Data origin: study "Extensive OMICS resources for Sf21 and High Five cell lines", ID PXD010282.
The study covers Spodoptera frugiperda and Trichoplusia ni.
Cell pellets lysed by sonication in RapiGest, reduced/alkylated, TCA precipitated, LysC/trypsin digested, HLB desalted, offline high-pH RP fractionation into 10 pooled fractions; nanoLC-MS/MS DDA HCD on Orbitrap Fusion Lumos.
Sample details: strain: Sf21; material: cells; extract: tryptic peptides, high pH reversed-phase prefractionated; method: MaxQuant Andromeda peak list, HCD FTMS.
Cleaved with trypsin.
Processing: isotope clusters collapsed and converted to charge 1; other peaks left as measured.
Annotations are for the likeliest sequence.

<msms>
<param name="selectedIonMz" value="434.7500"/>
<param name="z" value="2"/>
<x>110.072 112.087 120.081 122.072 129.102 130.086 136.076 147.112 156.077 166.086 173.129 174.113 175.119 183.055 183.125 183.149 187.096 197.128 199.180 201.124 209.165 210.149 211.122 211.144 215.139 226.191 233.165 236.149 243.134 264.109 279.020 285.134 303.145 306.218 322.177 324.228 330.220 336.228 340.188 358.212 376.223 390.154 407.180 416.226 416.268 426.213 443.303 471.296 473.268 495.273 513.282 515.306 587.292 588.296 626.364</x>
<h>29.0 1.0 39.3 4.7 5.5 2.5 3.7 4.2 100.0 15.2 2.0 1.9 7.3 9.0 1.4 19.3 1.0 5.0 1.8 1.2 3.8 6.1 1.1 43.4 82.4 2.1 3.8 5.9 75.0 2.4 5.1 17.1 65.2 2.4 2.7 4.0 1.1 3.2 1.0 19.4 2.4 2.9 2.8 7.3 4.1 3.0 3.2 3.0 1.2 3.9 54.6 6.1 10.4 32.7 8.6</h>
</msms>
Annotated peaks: 156.077 y(1)+; 303.145 y(2)+; 416.226 y(3)+; 513.282 y(4)+; 626.364 y(5)+; 243.134 b(2)+; 285.134 y(2)-H2O+; 495.273 y(4)-H2O+; 215.139 a(2)+; 183.149 int IP-CO; 211.144 int IP; 322.177 int EIP-H2O; 324.228 int IPL; 340.188 int EIP; 358.212 int PLF; 471.296 int IPLF; 110.072 imm H; 120.081 imm F
Peptide: IEIPLFH - 0.95
Formula: C43H65N9O10 | Calculated monoisotopic mass: 867.4854 Da | Error: +0.0 ppm | Matched intensity: 77% | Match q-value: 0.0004 | Measured neutral mass: 867.485 Da | Specificity: one end was not made by the enzyme | Order not fixed by the main ion series: I1-E2